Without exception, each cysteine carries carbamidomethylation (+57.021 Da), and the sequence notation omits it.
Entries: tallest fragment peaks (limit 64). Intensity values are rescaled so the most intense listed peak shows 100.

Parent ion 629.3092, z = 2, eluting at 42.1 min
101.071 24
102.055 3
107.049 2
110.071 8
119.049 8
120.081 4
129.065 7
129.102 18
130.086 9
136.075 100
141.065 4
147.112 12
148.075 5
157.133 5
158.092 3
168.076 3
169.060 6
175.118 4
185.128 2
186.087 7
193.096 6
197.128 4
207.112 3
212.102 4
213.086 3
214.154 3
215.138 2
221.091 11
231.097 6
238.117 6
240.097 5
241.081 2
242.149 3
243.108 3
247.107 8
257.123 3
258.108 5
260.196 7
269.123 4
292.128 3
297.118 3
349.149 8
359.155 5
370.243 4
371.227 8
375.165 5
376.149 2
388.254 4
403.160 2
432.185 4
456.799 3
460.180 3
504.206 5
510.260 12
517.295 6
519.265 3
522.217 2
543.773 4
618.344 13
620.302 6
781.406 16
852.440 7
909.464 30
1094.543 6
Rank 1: YGQGAYTEQLK
Conf.: almost certain, 99%
Other contenders: n/a
Theoretical neutral mass: 1256.6037 Da; Mass error: +0.1 ppm; Matched intensity: 77%; Bond coverage: 10 of 10; Protein match: 26S proteasome regulatory subunit 7 (bma-rpt-1, A0A1U7F1I5); Species: Brugia malayi; Measured neutral mass: 1256.604 Da; Order not fixed by the main ion series: none
Fragment ions:
ion	m/z
y1	147.112
y2	260.196
y3	388.254
y4	517.295
y5	618.344
y6	781.406
y7	852.440
y8	909.464
y9++	519.265
y10	1094.543
b2	221.091
b3	349.149
y1-H2O	129.102
y1-NH3	130.086
y3-H2O	370.243
y3-NH3	371.227
y9-H2O++	510.260
b5-NH3	460.180
a2	193.096
parent-H2O++	620.302
int. GA	129.065
int. GQ-CO	158.092
int. GQ	186.087
int. TE-H2O	213.086
int. QL-CO	214.154
int. TE	231.097
int. EQ-H2O	240.097
int. QL	242.149
int. GQG	243.108
int. QGA	257.123
int. EQ	258.108
int. GAY	292.128
int. TEQ	359.155
int. YTEQ	522.217
Q immonium	101.071
E immonium	102.055
Y immonium	136.075

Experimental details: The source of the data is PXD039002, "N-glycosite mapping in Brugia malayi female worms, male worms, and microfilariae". Sampled organism(s): Brugia malayi. Sample details: material: microfilariae; time: microfilariae; treatment: PNGase F deglycosylation in 18O water; extract: total tryptic peptides (no enrichment). For digestion, trypsin was used. Peptides were fragmented with HCD and the spectra were recorded on Q Exactive.